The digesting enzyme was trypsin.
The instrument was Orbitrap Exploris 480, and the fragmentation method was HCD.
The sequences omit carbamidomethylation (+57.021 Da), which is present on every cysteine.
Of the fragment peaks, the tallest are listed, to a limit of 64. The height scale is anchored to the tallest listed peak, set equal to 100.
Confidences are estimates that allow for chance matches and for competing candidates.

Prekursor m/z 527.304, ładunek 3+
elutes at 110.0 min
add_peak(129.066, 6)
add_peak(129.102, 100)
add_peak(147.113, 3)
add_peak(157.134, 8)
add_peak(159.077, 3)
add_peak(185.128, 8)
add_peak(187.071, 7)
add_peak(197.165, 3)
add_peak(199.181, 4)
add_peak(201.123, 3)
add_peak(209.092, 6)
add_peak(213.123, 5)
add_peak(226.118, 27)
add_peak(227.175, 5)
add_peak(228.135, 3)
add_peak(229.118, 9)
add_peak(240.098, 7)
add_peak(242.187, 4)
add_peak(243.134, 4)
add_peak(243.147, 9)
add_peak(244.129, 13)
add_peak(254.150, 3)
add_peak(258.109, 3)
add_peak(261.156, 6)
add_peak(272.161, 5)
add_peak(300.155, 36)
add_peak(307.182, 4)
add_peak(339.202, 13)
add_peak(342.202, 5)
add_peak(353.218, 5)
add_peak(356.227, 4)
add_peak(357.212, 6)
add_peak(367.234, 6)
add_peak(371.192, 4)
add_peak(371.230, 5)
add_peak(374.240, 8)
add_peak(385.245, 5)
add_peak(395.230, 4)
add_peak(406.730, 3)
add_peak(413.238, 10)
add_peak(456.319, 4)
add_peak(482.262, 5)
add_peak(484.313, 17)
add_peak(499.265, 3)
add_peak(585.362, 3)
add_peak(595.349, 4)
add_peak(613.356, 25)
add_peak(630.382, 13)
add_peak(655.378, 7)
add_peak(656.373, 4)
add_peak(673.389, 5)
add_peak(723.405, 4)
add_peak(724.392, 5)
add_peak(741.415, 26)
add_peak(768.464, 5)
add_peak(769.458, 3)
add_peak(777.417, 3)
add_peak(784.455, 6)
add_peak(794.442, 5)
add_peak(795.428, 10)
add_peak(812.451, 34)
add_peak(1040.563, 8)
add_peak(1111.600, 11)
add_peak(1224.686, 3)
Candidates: no peptide assigned